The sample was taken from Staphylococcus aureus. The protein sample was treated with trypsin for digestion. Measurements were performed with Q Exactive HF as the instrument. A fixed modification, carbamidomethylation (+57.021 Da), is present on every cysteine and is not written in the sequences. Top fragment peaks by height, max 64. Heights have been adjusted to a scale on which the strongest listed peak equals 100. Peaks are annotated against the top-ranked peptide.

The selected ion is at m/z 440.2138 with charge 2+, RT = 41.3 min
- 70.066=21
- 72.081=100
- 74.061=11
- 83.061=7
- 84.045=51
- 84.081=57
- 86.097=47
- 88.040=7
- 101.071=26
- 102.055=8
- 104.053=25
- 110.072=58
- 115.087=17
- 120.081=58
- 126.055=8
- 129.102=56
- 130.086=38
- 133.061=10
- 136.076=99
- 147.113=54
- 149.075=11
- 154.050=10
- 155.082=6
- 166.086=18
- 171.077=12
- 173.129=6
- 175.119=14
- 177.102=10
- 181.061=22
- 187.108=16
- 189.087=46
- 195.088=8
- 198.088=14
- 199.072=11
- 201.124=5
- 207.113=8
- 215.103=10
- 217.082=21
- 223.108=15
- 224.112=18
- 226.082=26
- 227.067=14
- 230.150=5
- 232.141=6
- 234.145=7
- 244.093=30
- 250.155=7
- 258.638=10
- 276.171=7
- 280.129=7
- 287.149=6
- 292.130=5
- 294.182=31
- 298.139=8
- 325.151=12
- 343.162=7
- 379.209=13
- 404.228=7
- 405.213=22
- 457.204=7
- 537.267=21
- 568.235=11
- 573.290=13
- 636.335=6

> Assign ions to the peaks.
V immonium = 72.081, F immonium = 120.081, K-NH3 immonium = 84.081, y1-H2O = 129.102, y1 = 147.113, Q-NH3 immonium = 84.045, y1-NH3 = 130.086, y2 = 294.182, b2 = 244.093, b2-H2O = 226.082, a1 = 101.071, y3-NH3 = 405.213, y4 = 537.267, b2-NH3 = 227.067, b3-H2O = 325.151, b5-H2O = 568.235, D immonium = 88.040, b3 = 343.162, y3-H2O = 404.228, y2-H2O = 276.171, y5 = 636.335

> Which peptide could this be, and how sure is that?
{"QDVDQFK": "98%"}

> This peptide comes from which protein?
Lipoprotein (E1948_05250, A0AAE8TK88), residues 202 to 208 (other genes whose proteins hold it: 8).